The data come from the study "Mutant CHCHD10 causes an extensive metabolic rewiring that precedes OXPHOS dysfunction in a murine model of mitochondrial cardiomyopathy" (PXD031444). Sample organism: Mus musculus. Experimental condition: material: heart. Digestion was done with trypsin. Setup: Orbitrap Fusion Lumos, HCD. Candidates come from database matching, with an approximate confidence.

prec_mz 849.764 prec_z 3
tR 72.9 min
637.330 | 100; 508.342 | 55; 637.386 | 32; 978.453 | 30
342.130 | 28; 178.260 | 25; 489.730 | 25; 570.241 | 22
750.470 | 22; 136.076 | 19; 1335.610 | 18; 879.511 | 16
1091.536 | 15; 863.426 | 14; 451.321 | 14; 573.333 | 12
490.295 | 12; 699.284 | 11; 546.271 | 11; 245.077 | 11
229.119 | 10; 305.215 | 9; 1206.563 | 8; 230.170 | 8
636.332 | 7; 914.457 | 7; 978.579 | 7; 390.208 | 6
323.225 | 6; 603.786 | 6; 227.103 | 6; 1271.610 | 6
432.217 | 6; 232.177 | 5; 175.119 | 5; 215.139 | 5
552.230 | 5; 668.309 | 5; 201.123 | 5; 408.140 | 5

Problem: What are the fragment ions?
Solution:
y1: 451.321
y2: 508.342
y3: 637.386
y4: 750.470
y5: 879.511
y6: 978.579
b2: 490.295
b3: 637.330
b5: 863.426
b6: 978.453
b7: 1091.536
b8: 1206.563
b9: 1335.610
b3-CH4SO: 573.333
b6-CH4SO: 914.457
b9-CH4SO: 1271.610
DI-CO internal: 201.123
PE internal: 227.103
DI internal: 229.119
ED internal: 245.077
PED internal: 342.130
DEY internal: 408.140
PEDID internal: 570.241
PEDIDE internal: 699.284
immonium Y: 136.076
cleaved tag: 305.215

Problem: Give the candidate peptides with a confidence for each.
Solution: (tmtpro)-NAM(ox)PEDIDEYAVEIEGK(tmtpro) (secure, 99%)